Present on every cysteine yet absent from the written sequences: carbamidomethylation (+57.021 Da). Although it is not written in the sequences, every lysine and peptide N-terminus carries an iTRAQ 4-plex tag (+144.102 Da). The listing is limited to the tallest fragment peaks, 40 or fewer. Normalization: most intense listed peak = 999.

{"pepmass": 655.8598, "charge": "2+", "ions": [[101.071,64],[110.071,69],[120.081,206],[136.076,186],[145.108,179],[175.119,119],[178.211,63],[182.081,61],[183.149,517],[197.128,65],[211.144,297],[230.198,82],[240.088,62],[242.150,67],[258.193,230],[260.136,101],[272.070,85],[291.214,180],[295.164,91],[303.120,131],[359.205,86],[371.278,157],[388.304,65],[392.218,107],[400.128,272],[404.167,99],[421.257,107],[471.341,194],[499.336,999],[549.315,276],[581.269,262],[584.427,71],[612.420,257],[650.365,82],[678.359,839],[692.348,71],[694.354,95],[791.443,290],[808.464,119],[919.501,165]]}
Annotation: 182.08 y1; 295.16 y2; 392.22 y3; 258.19 b1; 421.26 b2; 549.32 b3; 678.36 b4; 791.44 b5; 919.50 b6; 230.20 a1; 650.37 a4; 101.07 imm. Q; 136.08 imm. Y; 145.11 tag ion
Plausible peptides:
  LYQELQPLY	99%
PTMs: only the fixed ones
Molecular formula: C60[13C]3H95N12[15N]O17
Precursor error: +0.8 ppm
Intensity explained: 37%
Bonds covered: 8 of 8
Source protein: Angiotensin-converting enzyme (Ace, P09470)
Precursor neutral mass: 1309.705 Da
Specificity: one end was not made by the enzyme

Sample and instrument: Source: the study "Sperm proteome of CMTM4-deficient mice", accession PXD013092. The biological source of the sample is Mus musculus. Experimental condition: material: sperm; itraq mix: Cmtm4 knockout and wild type. Proteolysis was carried out with trypsin. The instrument was Q Exactive.